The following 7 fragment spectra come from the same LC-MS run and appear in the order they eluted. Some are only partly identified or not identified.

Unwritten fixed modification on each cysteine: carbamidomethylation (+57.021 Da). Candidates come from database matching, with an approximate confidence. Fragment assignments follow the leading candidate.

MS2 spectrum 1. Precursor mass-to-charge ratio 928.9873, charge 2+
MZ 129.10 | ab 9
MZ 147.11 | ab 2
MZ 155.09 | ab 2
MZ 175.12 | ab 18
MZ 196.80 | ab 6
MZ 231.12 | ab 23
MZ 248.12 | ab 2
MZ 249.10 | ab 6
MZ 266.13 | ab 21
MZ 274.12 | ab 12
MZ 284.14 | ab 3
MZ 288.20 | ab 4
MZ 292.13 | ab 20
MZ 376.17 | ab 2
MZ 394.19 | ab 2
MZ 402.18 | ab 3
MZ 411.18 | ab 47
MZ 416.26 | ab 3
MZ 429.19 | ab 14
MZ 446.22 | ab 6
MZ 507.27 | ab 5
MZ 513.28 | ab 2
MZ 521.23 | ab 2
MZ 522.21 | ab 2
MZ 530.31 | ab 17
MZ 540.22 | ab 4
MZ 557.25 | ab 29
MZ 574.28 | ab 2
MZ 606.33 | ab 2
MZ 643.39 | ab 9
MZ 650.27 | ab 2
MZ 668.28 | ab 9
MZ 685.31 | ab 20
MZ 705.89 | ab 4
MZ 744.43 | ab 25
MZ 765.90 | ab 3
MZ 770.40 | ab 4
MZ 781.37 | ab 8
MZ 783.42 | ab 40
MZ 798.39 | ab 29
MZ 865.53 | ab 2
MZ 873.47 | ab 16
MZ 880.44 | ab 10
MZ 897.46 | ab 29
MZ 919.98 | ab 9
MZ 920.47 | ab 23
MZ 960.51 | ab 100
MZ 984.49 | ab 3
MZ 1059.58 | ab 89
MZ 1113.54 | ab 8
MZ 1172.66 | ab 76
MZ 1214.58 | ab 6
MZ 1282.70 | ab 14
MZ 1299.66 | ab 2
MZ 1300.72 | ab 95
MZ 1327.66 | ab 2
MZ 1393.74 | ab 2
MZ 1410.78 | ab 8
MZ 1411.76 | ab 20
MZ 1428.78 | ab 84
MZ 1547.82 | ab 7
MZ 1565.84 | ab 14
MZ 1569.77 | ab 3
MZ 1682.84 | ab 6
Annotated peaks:
175.12	y1
266.13	int(HQ)
274.12	b2-18
288.20	y2
292.13	b2
411.18	b3-18
416.26	y3
429.19	b3
507.27	int(HQQL)
513.28	y4-17
530.31	y4
540.22	b4-17
557.25	b4
643.39	y5
668.28	b5-17
685.31	b5
705.89	y12-18(2+)
744.43	y6
781.37	b6-17
783.42	y13(2+)
798.39	b6
873.47	y7
880.44	b7-17
897.46	b7
919.98	p-18(2+)
920.47	p-17(2+)
960.51	y8
984.49	b8
1059.58	y9
1113.54	b9
1172.66	y10
1214.58	b10
1282.70	y11-18
1300.72	y11
1327.66	b11
1410.78	y12-18
1411.76	y12-17
1428.78	y12
1547.82	y13-18
1565.84	y13
1569.77	b13
1682.84	b14
Peptide: M[+31.9898]KHQQLVSETINQIR (30%)
Observed mass: 1855.960 Da

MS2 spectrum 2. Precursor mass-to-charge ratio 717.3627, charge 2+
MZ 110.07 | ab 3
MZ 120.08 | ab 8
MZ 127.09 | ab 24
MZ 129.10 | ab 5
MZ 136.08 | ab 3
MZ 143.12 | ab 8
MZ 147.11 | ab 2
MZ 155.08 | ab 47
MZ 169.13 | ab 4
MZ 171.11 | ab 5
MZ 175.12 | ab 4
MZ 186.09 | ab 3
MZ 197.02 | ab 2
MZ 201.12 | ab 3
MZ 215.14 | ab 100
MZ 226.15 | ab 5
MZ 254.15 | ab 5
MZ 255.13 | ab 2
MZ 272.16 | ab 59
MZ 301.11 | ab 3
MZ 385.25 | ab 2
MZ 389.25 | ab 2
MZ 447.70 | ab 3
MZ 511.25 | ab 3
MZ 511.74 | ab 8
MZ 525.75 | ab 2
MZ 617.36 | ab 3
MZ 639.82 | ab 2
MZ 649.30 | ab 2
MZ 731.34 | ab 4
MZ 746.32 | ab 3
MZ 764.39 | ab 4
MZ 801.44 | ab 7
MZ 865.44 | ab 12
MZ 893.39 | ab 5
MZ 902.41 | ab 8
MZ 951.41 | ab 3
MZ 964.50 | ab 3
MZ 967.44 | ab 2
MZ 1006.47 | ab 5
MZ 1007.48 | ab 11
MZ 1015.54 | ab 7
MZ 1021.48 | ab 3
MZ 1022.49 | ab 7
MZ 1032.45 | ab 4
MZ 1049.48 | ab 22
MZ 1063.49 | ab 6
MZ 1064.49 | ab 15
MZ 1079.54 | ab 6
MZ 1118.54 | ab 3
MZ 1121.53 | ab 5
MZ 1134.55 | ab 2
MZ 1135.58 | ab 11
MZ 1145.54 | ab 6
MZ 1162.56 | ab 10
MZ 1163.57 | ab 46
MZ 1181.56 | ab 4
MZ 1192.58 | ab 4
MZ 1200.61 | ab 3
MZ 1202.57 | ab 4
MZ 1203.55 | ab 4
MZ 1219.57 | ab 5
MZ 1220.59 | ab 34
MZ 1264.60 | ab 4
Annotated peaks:
110.07	imm(H)
120.08	imm(F)
127.09	int(GP-28)
129.10	a2
143.12	int(IG-28)
155.08	int(GP)
171.11	int(IG)
215.14	y2
226.15	a3
254.15	b3
272.16	y3
385.25	y4
731.34	b7
902.41	b9
1021.48	a10
1032.45	b10-17
1049.48	b10
1145.54	b11-17
1162.56	b11
1202.57	b12-17
Peptide: VGPPQDHGNFIGPV (90%)
Formula: C65H96N18O19 | Mass error: +0.7 ppm | Protein: Multifunctional fusion protein (SMACR_02805, A0A8S9A1V2) | Observed mass: 1432.711 Da

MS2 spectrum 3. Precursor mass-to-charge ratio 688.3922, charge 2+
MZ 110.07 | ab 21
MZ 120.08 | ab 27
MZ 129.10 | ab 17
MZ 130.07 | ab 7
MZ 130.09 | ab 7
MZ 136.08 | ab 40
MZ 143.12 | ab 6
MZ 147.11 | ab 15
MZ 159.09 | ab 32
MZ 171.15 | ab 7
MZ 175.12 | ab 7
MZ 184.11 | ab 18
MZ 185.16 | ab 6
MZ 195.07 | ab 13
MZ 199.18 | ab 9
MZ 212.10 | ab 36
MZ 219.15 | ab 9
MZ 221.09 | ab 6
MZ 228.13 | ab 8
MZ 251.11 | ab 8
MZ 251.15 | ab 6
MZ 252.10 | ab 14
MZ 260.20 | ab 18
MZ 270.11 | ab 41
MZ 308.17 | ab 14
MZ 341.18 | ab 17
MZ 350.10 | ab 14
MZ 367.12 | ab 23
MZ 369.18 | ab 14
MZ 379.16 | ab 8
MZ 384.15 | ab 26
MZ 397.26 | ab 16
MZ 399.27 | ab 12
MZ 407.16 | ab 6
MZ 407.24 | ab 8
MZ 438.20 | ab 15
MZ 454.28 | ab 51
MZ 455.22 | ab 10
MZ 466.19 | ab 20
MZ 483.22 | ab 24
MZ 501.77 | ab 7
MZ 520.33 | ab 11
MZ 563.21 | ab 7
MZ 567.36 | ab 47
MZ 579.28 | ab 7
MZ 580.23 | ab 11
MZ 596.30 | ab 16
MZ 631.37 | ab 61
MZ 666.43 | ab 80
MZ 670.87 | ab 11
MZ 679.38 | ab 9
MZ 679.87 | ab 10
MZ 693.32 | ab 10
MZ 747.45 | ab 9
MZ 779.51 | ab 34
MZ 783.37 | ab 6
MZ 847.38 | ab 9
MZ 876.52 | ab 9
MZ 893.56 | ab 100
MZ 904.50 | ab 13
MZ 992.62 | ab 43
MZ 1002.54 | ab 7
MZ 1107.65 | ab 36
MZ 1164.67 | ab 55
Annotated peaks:
110.07	imm(H)
129.10	y1-18
130.09	y1-17
147.11	y1
184.11	a2
195.07	b2-17
212.10	b2
228.13	int(NI)
251.11	b3-18
251.15	int(HL)
252.10	b3-17
260.20	y2
270.11	int(PGD)
308.17	int(LGH)
367.12	b4-17
369.18	int(PGDV)
384.15	b4
397.26	y3
407.24	int(VLGH)
454.28	y4
455.22	a5
466.19	b5-17
483.22	b5
567.36	y5
580.23	b6-17
596.30	int(PGDVNI)
631.37	y12(2+)
666.43	y6
679.38	p-18(2+)
679.87	p-17(2+)
693.32	b7-17
779.51	y7
876.52	y8-17
893.56	y8
992.62	y9
1107.65	y10
1164.67	y11
Peptide: NPGDVNIVLGHLK (75%)
Observed mass: 1374.770 Da

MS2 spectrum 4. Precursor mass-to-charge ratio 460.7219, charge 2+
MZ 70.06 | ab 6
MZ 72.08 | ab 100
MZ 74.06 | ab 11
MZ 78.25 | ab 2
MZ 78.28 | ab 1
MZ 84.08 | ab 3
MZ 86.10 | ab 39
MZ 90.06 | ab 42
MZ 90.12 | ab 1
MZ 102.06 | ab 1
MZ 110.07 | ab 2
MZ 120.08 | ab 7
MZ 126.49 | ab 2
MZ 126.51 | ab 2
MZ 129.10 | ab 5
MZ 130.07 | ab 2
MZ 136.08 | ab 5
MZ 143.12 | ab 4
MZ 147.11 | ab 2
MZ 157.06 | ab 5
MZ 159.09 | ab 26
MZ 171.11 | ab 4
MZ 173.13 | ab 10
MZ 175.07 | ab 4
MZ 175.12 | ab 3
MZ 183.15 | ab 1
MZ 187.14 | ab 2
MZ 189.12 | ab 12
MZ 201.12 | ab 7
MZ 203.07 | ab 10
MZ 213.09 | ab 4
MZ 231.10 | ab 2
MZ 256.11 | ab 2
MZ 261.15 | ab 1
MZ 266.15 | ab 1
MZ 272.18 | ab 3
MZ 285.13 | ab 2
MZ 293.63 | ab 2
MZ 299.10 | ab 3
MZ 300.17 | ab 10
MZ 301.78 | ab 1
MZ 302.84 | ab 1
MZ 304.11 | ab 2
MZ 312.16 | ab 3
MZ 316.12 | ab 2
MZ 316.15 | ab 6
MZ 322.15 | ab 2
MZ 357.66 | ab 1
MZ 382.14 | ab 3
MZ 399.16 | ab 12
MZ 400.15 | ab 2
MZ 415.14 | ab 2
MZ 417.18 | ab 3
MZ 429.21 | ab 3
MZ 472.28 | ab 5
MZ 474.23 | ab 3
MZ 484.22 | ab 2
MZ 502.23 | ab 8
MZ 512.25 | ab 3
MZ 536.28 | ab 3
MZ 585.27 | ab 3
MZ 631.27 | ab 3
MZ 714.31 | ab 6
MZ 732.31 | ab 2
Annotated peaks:
72.08	imm(V)
74.06	imm(T)
86.10	imm(L/I)
90.06	y1
102.06	imm(E)
159.09	imm(W)
171.11	y2-18
173.13	int(TV-28)
175.07	a2
189.12	y2
201.12	int(TV)
203.07	b2
213.09	int(ET-18)
231.10	int(ET)
272.18	int(LW-28)
300.17	int(LW)
316.15	b3
399.16	int(WET-18)
417.18	int(WET)
429.21	int(LWE)
474.23	a4
484.22	b4-18
502.23	b4
631.27	b5
714.31	b6-18
732.31	b6
Peptide: SDLWETVA (98%)
Formula: C41H61N9O15 | Mass error: +0.6 ppm | Protein: Beta-glucosidase cel3A (SMACR_05638, A0A8S8ZIP8) | Observed mass: 919.429 Da

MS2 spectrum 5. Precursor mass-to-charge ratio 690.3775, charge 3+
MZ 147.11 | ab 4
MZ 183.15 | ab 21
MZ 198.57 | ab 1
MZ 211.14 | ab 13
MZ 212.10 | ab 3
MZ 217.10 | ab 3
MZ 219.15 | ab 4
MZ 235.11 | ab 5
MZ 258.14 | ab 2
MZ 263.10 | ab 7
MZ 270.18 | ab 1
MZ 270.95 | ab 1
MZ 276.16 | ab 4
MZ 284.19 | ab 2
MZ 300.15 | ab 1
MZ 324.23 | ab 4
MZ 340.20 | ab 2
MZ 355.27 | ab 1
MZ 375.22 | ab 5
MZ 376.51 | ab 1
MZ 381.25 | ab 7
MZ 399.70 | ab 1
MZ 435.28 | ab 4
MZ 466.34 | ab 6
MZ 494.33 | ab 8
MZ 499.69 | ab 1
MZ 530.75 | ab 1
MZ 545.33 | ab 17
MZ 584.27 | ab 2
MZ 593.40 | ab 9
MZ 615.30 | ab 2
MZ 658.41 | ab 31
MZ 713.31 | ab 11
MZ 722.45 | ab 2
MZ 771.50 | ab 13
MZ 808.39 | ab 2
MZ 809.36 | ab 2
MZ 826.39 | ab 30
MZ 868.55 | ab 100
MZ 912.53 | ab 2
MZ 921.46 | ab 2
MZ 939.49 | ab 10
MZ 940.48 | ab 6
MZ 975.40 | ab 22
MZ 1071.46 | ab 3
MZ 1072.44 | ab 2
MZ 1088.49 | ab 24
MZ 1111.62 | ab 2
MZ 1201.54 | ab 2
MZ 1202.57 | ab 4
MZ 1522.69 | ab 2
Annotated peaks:
147.11	y1
183.15	int(LP-28)
211.14	int(LP)
212.10	int(PN)
235.11	a2
258.14	y2-18
263.10	b2
270.18	int(GLV)
276.16	y2
284.19	int(ILG)
324.23	int(LLP)
340.20	int(PNK)
375.22	y3
381.25	int(PILG)
494.33	int(PILGL)
545.33	y5
584.27	int(PNKED)
593.40	int(PILGLV)
658.41	y6
713.31	int(PNKEDE)
771.50	y7
868.55	y8
975.40	b8
1071.46	b9-17
1088.49	b9
Peptide: FDPNKEDELLPILGLVEK (99%)
Formula: C95H153N21O30 | Mass error: +0.7 ppm | Protein: aspartyl aminopeptidase (SMACR_08078, A0A8S8ZSI8) | Observed mass: 2068.111 Da

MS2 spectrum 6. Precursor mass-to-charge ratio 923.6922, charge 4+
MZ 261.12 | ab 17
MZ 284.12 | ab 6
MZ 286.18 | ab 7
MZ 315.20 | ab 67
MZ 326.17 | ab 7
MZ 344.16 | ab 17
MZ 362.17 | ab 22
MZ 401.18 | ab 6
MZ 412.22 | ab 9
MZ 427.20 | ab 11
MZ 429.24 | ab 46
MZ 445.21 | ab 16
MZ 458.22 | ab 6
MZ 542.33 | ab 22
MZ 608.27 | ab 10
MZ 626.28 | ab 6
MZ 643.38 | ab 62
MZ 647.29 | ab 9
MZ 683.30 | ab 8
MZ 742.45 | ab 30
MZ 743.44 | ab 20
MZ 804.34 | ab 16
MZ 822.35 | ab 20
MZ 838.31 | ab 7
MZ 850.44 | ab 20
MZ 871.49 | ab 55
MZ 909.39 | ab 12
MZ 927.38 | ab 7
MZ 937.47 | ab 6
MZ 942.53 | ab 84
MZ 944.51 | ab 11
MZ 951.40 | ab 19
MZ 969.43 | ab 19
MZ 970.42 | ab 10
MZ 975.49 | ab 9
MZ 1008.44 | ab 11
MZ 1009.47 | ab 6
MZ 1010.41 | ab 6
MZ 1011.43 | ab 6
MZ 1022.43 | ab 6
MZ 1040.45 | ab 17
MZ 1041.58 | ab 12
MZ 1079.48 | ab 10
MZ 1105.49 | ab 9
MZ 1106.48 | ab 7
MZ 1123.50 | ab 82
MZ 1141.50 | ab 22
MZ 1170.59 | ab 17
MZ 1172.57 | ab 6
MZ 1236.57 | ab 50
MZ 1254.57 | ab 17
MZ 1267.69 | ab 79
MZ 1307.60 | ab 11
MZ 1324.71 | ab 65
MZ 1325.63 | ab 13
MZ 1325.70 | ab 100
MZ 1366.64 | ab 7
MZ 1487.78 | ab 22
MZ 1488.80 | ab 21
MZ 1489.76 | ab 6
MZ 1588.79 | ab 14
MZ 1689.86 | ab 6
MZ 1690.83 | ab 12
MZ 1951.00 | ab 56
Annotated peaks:
284.12	int(GPE)
286.18	b3
315.20	y3
326.17	int(PEV)
344.16	int(PYT-18)
362.17	int(PYT)
412.22	y4-17
429.24	y4
542.33	y5
626.28	int(PYTTY)
643.38	y6
683.30	int(PYTTYG)
742.45	y7
804.34	b7-18
822.35	b7
871.49	y8
942.53	y9
951.40	b8-18
969.43	b8
975.49	y18(2+)
1022.43	b9-18
1040.45	b9
1041.58	y10
1123.50	b10-18
1141.50	b10
1236.57	b11-18
1254.57	b11
1267.69	y12
1307.60	b12-18
1324.71	y13
1325.63	b12
1487.78	y14
1588.79	y15
1689.86	y16
Peptide: IATYEDEFATLAGDSSAPYTTYGPEVAEVTINPAK (99%)
Formula: C165H247N37O59 | Mass error: -1.8 ppm | Protein: Elongation factor 1-beta (SMACR_07431, A0A8S8ZQ80) | Observed mass: 3690.740 Da

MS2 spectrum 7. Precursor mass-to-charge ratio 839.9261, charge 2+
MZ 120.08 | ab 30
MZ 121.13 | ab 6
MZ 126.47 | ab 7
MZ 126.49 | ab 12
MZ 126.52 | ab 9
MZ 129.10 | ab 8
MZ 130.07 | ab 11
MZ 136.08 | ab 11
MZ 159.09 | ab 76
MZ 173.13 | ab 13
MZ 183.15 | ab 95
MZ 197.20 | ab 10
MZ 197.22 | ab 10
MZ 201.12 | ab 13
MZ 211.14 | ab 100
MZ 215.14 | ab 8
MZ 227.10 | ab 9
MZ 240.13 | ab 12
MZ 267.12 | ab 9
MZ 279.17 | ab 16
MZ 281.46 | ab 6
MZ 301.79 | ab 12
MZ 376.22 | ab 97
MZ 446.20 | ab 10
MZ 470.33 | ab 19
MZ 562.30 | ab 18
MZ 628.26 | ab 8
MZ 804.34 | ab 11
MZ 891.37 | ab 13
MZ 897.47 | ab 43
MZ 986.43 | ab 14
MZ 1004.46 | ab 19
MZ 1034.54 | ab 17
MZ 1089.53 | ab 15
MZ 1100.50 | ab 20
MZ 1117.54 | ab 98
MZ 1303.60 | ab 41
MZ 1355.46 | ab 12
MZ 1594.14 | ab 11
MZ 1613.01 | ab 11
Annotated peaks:
120.08	imm(F)
136.08	imm(Y)
159.09	imm(W)
173.13	int(SI-28)
183.15	int(PL-28)
201.12	int(SI)
211.14	int(PL)
279.17	y2
376.22	y3
446.20	b8(2+)
562.30	y4
804.34	b7
891.37	b8
986.43	b9-18
1004.46	b9
1100.50	b10-17
1117.54	b10
1303.60	b11
Peptide: HYNGFANSILWPLF (90%)
Formula: C83H111N19O19 | Mass error: +4.3 ppm | Protein: Trehalose-6-phosphate synthase (SMACR_06043, A0A8S8ZHB7) | Observed mass: 1677.838 Da

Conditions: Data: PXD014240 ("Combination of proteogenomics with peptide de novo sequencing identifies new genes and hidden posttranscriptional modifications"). The origin of the sample is Sordaria macrospora. Conditions of this sample: strain: R19027 (wild type); genotype: wild type; genome: PRJNA391581; material: mycelium; time: 7 days; medium: BMM liquid medium; method: trypsin digestion, pH 8. The protease used was trypsin.